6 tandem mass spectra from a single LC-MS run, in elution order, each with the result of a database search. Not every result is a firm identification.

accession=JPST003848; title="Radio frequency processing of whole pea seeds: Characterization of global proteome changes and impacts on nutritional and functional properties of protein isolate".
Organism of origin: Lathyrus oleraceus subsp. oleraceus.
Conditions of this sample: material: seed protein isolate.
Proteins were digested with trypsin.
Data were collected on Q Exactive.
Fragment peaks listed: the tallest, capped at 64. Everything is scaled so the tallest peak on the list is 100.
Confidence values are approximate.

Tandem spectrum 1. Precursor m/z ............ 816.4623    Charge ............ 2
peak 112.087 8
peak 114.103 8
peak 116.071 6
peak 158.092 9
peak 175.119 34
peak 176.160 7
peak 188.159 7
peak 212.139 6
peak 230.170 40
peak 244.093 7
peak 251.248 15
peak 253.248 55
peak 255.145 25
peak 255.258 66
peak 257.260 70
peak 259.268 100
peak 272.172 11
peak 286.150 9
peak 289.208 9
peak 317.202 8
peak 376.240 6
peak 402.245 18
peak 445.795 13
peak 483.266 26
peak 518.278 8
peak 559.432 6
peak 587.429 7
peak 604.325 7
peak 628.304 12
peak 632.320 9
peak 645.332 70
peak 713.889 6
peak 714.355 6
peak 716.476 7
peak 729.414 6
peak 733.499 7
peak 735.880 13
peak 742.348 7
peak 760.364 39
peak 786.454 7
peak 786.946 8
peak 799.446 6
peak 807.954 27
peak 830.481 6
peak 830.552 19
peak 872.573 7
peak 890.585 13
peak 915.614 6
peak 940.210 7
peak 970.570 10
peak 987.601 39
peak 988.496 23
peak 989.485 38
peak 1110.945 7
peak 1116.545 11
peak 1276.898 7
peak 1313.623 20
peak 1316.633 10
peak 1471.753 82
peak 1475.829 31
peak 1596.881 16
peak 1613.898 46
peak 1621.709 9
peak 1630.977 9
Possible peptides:
1. [+229.1629]-GDK[+229.1629]IDENVQR | 90%
Formula: C63[13C]8H120N18[15N]2O23
Protein: non-specific serine/threonine protein kinase (KIW84_063011, A0A9D4W6K4)
Residues: 54-63
Species: Pisum sativum
Neutral mass: 1630.910 Da
Order not fixed by the main ion series: G1-I4, E6-N7, V8-Q9
Fragment ions:
peak 112.087 8 imm R-NH3
peak 114.103 8 unassigned
peak 116.071 6 unassigned
peak 158.092 9 y1-NH3
peak 175.119 34 y1
peak 176.160 7 unassigned
peak 188.159 7 unassigned
peak 212.139 6 unassigned
peak 230.170 40 tag ion
peak 244.093 7 unassigned
peak 251.248 15 unassigned
peak 253.248 55 unassigned
peak 255.145 25 unassigned
peak 255.258 66 unassigned
peak 257.260 70 unassigned
peak 259.268 100 unassigned
peak 272.172 11 unassigned
peak 286.150 9 y2-NH3
peak 289.208 9 unassigned
peak 317.202 8 unassigned
peak 376.240 6 unassigned
peak 402.245 18 y3
peak 445.795 13 unassigned
peak 483.266 26 unassigned
peak 518.278 8 unassigned
peak 559.432 6 unassigned
peak 587.429 7 unassigned
peak 604.325 7 unassigned
peak 628.304 12 y5-NH3
peak 632.320 9 unassigned
peak 645.332 70 y5
peak 713.889 6 unassigned
peak 714.355 6 unassigned
peak 716.476 7 unassigned
peak 729.414 6 b9++
peak 733.499 7 unassigned
peak 735.880 13 unassigned
peak 742.348 7 y6-H2O
peak 760.364 39 y6
peak 786.454 7 unassigned
peak 786.946 8 unassigned
peak 799.446 6 unassigned
peak 807.954 27 parent-NH3++
peak 830.481 6 unassigned
peak 830.552 19 unassigned
peak 872.573 7 b4
peak 890.585 13 unassigned
peak 915.614 6 unassigned
peak 940.210 7 unassigned
peak 970.570 10 b5-NH3
peak 987.601 39 b5
peak 988.496 23 unassigned
peak 989.485 38 unassigned
peak 1110.945 7 unassigned
peak 1116.545 11 unassigned
peak 1276.898 7 unassigned
peak 1313.623 20 unassigned
peak 1316.633 10 unassigned
peak 1471.753 82 unassigned
peak 1475.829 31 unassigned
peak 1596.881 16 unassigned
peak 1613.898 46 unassigned
peak 1621.709 9 unassigned
peak 1630.977 9 unassigned

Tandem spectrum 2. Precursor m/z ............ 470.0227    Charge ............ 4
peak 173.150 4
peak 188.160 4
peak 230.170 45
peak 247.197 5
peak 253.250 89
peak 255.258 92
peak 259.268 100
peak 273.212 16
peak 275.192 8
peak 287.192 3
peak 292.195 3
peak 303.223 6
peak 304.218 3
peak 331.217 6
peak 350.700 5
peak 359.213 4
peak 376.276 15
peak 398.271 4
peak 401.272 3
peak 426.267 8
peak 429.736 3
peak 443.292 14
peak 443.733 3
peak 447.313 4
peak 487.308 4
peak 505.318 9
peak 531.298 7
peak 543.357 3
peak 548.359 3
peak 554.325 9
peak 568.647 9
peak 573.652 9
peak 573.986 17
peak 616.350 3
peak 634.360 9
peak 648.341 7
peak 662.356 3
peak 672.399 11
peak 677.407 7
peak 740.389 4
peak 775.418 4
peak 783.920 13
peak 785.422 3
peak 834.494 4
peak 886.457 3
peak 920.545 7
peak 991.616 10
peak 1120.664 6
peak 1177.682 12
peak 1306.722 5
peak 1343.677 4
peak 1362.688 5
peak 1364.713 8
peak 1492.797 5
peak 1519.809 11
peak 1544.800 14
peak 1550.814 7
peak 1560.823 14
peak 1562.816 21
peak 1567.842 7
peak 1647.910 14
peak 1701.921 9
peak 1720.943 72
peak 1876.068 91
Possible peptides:
1. [+229.1629]-GRQEGEK[+229.1629]EEK[+229.1629] | 90%
Formula: C71[13C]12H140N19[15N]3O26
Neutral mass: 1876.062 Da
Order not fixed by the main ion series: none
Fragment ions:
peak 173.150 4 unassigned
peak 188.160 4 unassigned
peak 230.170 45 tag ion
peak 247.197 5 unassigned
peak 253.250 89 unassigned
peak 255.258 92 unassigned
peak 259.268 100 unassigned
peak 273.212 16 unassigned
peak 275.192 8 unassigned
peak 287.192 3 b1
peak 292.195 3 unassigned
peak 303.223 6 unassigned
peak 304.218 3 unassigned
peak 331.217 6 unassigned
peak 350.700 5 b4++
peak 359.213 4 unassigned
peak 376.276 15 y1
peak 398.271 4 unassigned
peak 401.272 3 unassigned
peak 426.267 8 b2-NH3
peak 429.736 3 unassigned
peak 443.292 14 b2
peak 443.733 3 b6++
peak 447.313 4 unassigned
peak 487.308 4 y2-H2O
peak 505.318 9 y2
peak 531.298 7 unassigned
peak 543.357 3 a3
peak 548.359 3 unassigned
peak 554.325 9 b3-NH3
peak 568.647 9 unassigned
peak 573.652 9 unassigned
peak 573.986 17 unassigned
peak 616.350 3 y3-H2O
peak 634.360 9 y3
peak 648.341 7 unassigned
peak 662.356 3 unassigned
peak 672.399 11 unassigned
peak 677.407 7 unassigned
peak 740.389 4 b5-NH3
peak 775.418 4 unassigned
peak 783.920 13 unassigned
peak 785.422 3 unassigned
peak 834.494 4 unassigned
peak 886.457 3 b6
peak 920.545 7 unassigned
peak 991.616 10 y4
peak 1120.664 6 y5
peak 1177.682 12 y6
peak 1306.722 5 y7
peak 1343.677 4 unassigned
peak 1362.688 5 unassigned
peak 1364.713 8 unassigned
peak 1492.797 5 unassigned
peak 1519.809 11 unassigned
peak 1544.800 14 unassigned
peak 1550.814 7 unassigned
peak 1560.823 14 unassigned
peak 1562.816 21 unassigned
peak 1567.842 7 unassigned
peak 1647.910 14 unassigned
peak 1701.921 9 unassigned
peak 1720.943 72 unassigned
peak 1876.068 91 unassigned

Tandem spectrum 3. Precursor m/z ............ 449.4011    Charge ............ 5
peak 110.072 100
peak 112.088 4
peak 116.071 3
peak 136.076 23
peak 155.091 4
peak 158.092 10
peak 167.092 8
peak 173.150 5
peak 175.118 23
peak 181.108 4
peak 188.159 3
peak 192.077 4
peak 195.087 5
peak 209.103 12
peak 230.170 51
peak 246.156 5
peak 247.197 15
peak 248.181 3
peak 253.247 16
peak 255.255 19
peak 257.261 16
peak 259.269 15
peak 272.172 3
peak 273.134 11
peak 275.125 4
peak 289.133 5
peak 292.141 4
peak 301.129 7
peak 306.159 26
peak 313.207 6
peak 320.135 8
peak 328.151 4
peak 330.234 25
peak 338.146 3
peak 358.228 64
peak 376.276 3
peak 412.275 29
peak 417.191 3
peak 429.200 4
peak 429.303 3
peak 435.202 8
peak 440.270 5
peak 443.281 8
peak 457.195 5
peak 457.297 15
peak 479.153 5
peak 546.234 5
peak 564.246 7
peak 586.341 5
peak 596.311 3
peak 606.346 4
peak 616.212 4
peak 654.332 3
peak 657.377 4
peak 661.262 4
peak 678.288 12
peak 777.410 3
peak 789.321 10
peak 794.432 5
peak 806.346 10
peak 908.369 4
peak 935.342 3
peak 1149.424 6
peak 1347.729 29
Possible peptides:
1. [+229.1629]-QVEAHHYC[+45.9877]GHQNEEMR | 90%
Protein: Oil body-associated protein 1A (KIW84_052913, A0A9D4WRN6)
Residues: 55-70
Species: Pisum sativum
Neutral mass: 2241.969 Da
Fragment ions:
peak 110.072 100 imm H
peak 112.088 4 imm R-NH3
peak 116.071 3 unassigned
peak 136.076 23 imm Y
peak 155.091 4 unassigned
peak 158.092 10 y1-NH3
peak 167.092 8 int GH-CO
peak 173.150 5 unassigned
peak 175.118 23 y1
peak 181.108 4 int AH-CO
peak 188.159 3 unassigned
peak 192.077 4 unassigned
peak 195.087 5 int GH
peak 209.103 12 int AH
peak 230.170 51 tag ion
peak 246.156 5 unassigned
peak 247.197 15 unassigned
peak 248.181 3 unassigned
peak 253.247 16 unassigned
peak 255.255 19 unassigned
peak 257.261 16 unassigned
peak 259.269 15 unassigned
peak 272.172 3 unassigned
peak 273.134 11 int HY-CO
peak 275.125 4 int HH
peak 289.133 5 y2-NH3
peak 292.141 4 unassigned
peak 301.129 7 int HY
peak 306.159 26 y2
peak 313.207 6 unassigned
peak 320.135 8 int EAH-H2O
peak 328.151 4 unassigned
peak 330.234 25 a1
peak 338.146 3 int EAH
peak 358.228 64 b1
peak 376.276 3 unassigned
peak 412.275 29 unassigned
peak 417.191 3 y3-H2O
peak 429.200 4 unassigned
peak 429.303 3 a2
peak 435.202 8 y3
peak 440.270 5 b2-NH3
peak 443.281 8 unassigned
peak 457.195 5 unassigned
peak 457.297 15 b2
peak 479.153 5 unassigned
peak 546.234 5 y4-H2O
peak 564.246 7 y4
peak 586.341 5 b3
peak 596.311 3 unassigned
peak 606.346 4 unassigned
peak 616.212 4 unassigned
peak 654.332 3 unassigned
peak 657.377 4 b4
peak 661.262 4 y5-NH3
peak 678.288 12 y5
peak 777.410 3 b5-NH3
peak 789.321 10 y6-NH3
peak 794.432 5 b5
peak 806.346 10 y6
peak 908.369 4 unassigned
peak 935.342 3 unassigned
peak 1149.424 6 y9
peak 1347.729 29 unassigned

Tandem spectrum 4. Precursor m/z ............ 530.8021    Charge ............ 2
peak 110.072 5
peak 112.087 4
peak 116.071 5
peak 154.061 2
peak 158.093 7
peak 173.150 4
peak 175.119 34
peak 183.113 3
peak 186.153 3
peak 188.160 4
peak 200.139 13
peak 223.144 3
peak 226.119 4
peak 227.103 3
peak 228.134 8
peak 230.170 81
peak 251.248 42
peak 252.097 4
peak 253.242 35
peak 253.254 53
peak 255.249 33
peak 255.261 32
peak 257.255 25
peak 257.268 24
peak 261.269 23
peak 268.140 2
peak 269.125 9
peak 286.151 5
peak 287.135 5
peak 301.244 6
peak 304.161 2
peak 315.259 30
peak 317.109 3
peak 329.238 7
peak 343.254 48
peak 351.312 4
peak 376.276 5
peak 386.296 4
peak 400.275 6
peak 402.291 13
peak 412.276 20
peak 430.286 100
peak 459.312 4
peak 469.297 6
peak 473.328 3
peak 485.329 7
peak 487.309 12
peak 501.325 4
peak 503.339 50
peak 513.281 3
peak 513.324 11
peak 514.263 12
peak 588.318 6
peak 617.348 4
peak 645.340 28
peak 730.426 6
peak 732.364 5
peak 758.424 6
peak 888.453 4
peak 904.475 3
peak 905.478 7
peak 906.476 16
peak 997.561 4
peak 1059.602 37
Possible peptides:
1. [+229.1629]-VSDGGLQR | 70%
Neutral mass: 1059.590 Da
Fragment ions:
peak 110.072 5 unassigned
peak 112.087 4 imm R-NH3
peak 116.071 5 unassigned
peak 154.061 2 unassigned
peak 158.093 7 y1-NH3
peak 173.150 4 unassigned
peak 175.119 34 y1
peak 183.113 3 unassigned
peak 186.153 3 unassigned
peak 188.160 4 unassigned
peak 200.139 13 unassigned
peak 223.144 3 unassigned
peak 226.119 4 unassigned
peak 227.103 3 unassigned
peak 228.134 8 unassigned
peak 230.170 81 tag ion
peak 251.248 42 unassigned
peak 252.097 4 unassigned
peak 253.242 35 unassigned
peak 253.254 53 unassigned
peak 255.249 33 unassigned
peak 255.261 32 unassigned
peak 257.255 25 unassigned
peak 257.268 24 unassigned
peak 261.269 23 unassigned
peak 268.140 2 unassigned
peak 269.125 9 unassigned
peak 286.151 5 y2-NH3
peak 287.135 5 unassigned
peak 301.244 6 a1
peak 304.161 2 unassigned
peak 315.259 30 unassigned
peak 317.109 3 unassigned
peak 329.238 7 b1
peak 343.254 48 unassigned
peak 351.312 4 unassigned
peak 376.276 5 unassigned
peak 386.296 4 unassigned
peak 400.275 6 unassigned
peak 402.291 13 unassigned
peak 412.276 20 unassigned
peak 430.286 100 unassigned
peak 459.312 4 unassigned
peak 469.297 6 unassigned
peak 473.328 3 unassigned
peak 485.329 7 unassigned
peak 487.309 12 unassigned
peak 501.325 4 unassigned
peak 503.339 50 unassigned
peak 513.281 3 unassigned
peak 513.324 11 unassigned
peak 514.263 12 unassigned
peak 588.318 6 b4
peak 617.348 4 a5
peak 645.340 28 b5
peak 730.426 6 a6
peak 732.364 5 y7
peak 758.424 6 b6
peak 888.453 4 unassigned
peak 904.475 3 unassigned
peak 905.478 7 unassigned
peak 906.476 16 unassigned
peak 997.561 4 unassigned
peak 1059.602 37 unassigned

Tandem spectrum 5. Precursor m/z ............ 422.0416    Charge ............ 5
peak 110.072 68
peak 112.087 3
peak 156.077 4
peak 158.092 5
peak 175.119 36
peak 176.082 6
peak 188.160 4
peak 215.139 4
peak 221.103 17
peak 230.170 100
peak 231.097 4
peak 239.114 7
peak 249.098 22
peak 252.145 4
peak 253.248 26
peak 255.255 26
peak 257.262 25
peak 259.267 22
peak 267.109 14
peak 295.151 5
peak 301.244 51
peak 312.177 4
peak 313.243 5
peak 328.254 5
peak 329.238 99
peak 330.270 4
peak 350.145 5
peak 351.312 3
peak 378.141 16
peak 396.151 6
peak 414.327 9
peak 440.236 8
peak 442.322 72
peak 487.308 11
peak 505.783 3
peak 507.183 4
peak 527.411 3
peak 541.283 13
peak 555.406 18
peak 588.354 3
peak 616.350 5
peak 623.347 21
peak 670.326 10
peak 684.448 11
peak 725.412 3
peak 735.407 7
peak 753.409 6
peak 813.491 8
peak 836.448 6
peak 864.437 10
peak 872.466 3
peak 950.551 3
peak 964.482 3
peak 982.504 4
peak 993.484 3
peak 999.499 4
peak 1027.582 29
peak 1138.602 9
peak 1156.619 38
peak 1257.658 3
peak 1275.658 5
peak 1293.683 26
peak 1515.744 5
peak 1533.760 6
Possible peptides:
1. [+229.1629]-VLLEEHEK[+229.1629]ETQHR | 99%
Formula: C86[13C]8H154N24[15N]2O28
Neutral mass: 2105.172 Da
Order not fixed by the main ion series: none
Fragment ions:
peak 110.072 68 imm H
peak 112.087 3 imm R-NH3
peak 156.077 4 unassigned
peak 158.092 5 y1-NH3
peak 175.119 36 y1
peak 176.082 6 unassigned
peak 188.160 4 unassigned
peak 215.139 4 unassigned
peak 221.103 17 unassigned
peak 230.170 100 tag ion
peak 231.097 4 int ET
peak 239.114 7 int EH-CO
peak 249.098 22 int EH-H2O
peak 252.145 4 unassigned
peak 253.248 26 unassigned
peak 255.255 26 unassigned
peak 257.262 25 unassigned
peak 259.267 22 unassigned
peak 267.109 14 int EH
peak 295.151 5 y2-NH3
peak 301.244 51 a1
peak 312.177 4 y2
peak 313.243 5 unassigned
peak 328.254 5 unassigned
peak 329.238 99 b1
peak 330.270 4 unassigned
peak 350.145 5 unassigned
peak 351.312 3 unassigned
peak 378.141 16 int EEH-H2O
peak 396.151 6 int EEH
peak 414.327 9 a2
peak 440.236 8 y3
peak 442.322 72 b2
peak 487.308 11 int EK[+229.1629]
peak 505.783 3 y6-NH3++
peak 507.183 4 unassigned
peak 527.411 3 a3
peak 541.283 13 y4
peak 555.406 18 b3
peak 588.354 3 int K[+229.1629]ET
peak 616.350 5 int EK[+229.1629]E
peak 623.347 21 unassigned
peak 670.326 10 y5
peak 684.448 11 b4
peak 725.412 3 unassigned
peak 735.407 7 unassigned
peak 753.409 6 int EHEK[+229.1629]
peak 813.491 8 b5
peak 836.448 6 unassigned
peak 864.437 10 unassigned
peak 872.466 3 unassigned
peak 950.551 3 b6
peak 964.482 3 unassigned
peak 982.504 4 unassigned
peak 993.484 3 unassigned
peak 999.499 4 unassigned
peak 1027.582 29 y6
peak 1138.602 9 unassigned
peak 1156.619 38 y7
peak 1257.658 3 unassigned
peak 1275.658 5 unassigned
peak 1293.683 26 y8
peak 1515.744 5 unassigned
peak 1533.760 6 y10-H2O

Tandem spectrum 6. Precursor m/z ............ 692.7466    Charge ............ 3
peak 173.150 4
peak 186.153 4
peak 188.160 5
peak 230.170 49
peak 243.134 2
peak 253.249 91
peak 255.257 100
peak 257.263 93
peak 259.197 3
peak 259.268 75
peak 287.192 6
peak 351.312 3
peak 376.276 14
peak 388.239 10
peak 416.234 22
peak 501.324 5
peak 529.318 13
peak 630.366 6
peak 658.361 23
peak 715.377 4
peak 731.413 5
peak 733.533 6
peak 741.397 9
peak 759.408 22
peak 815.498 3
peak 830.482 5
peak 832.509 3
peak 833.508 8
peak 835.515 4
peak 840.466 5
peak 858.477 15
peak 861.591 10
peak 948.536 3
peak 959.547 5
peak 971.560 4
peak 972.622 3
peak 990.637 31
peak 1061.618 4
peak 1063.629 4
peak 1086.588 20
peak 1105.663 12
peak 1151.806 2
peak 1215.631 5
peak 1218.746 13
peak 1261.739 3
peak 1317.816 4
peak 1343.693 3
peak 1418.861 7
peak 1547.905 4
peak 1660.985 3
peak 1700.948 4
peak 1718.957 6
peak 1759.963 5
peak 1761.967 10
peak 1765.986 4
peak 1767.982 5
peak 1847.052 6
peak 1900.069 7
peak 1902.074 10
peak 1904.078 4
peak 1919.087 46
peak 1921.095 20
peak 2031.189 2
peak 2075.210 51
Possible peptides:
1. [+229.1629]-GELETVLDEQK[+229.1629]K[+229.1629] | 99%
Formula: C83[13C]12H161N18[15N]3O29
Protein: p54 protein (p54, O49927)
Residues: 249-260
Species: Pisum sativum
Neutral mass: 2075.218 Da
Order not fixed by the main ion series: none
Fragment ions:
peak 173.150 4 unassigned
peak 186.153 4 unassigned
peak 188.160 5 unassigned
peak 230.170 49 tag ion
peak 243.134 2 unassigned
peak 253.249 91 unassigned
peak 255.257 100 unassigned
peak 257.263 93 unassigned
peak 259.197 3 a1
peak 259.268 75 unassigned
peak 287.192 6 b1
peak 351.312 3 unassigned
peak 376.276 14 y1
peak 388.239 10 a2
peak 416.234 22 b2
peak 501.324 5 a3
peak 529.318 13 b3
peak 630.366 6 a4
peak 658.361 23 b4
peak 715.377 4 unassigned
peak 731.413 5 a5
peak 733.533 6 y2
peak 741.397 9 b5-H2O
peak 759.408 22 b5
peak 815.498 3 unassigned
peak 830.482 5 a6
peak 832.509 3 unassigned
peak 833.508 8 unassigned
peak 835.515 4 unassigned
peak 840.466 5 b6-H2O
peak 858.477 15 b6
peak 861.591 10 y3
peak 948.536 3 unassigned
peak 959.547 5 unassigned
peak 971.560 4 b7
peak 972.622 3 y4-H2O
peak 990.637 31 y4
peak 1061.618 4 unassigned
peak 1063.629 4 unassigned
peak 1086.588 20 b8
peak 1105.663 12 y5
peak 1151.806 2 unassigned
peak 1215.631 5 b9
peak 1218.746 13 y6
peak 1261.739 3 unassigned
peak 1317.816 4 y7
peak 1343.693 3 b10
peak 1418.861 7 y8
peak 1547.905 4 y9
peak 1660.985 3 y10
peak 1700.948 4 b11
peak 1718.957 6 unassigned
peak 1759.963 5 unassigned
peak 1761.967 10 unassigned
peak 1765.986 4 unassigned
peak 1767.982 5 unassigned
peak 1847.052 6 unassigned
peak 1900.069 7 unassigned
peak 1902.074 10 unassigned
peak 1904.078 4 unassigned
peak 1919.087 46 unassigned
peak 1921.095 20 unassigned
peak 2031.189 2 unassigned
peak 2075.210 51 unassigned